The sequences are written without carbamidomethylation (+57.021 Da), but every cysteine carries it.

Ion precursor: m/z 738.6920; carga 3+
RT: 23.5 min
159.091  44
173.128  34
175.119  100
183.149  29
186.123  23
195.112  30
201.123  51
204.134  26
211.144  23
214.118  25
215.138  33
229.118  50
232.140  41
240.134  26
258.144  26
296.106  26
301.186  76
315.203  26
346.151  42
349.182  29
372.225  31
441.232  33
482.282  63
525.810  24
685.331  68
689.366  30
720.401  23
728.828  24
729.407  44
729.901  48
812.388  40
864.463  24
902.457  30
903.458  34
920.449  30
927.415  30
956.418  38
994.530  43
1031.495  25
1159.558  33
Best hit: RPLLAFACDDKDGKYDSSR
P(correct): 90%
Modified residues: only the fixed ones
Calculated mass: 2213.0535 Da
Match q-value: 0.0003
Protein: THO complex subunit 3 (THOC3, Q96J01)
Position in protein: 319-337
Species: Homo sapiens
Observed mass: 2213.054 Da
Identified fragments:
175.119,y1
349.182,y3
812.388,y7
927.415,y8
1159.558,b10

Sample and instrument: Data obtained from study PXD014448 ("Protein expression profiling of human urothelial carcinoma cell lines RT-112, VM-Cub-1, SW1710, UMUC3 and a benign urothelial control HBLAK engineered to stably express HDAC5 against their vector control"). Sampled organism(s): Homo sapiens. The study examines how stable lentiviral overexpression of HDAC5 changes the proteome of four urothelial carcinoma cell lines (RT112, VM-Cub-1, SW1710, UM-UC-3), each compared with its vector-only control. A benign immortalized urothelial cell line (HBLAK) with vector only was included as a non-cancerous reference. Recorded for this sample: strain: UM-UC-3; material: cultured cells; genotype: HDAC5 overexpression (lentiviral); health: urothelial carcinoma; medium: DMEM GlutaMAX with 10% fetal calf serum. Protein cleavage by trypsin. The fragmentation method was HCD, and the measurements were made on Q Exactive.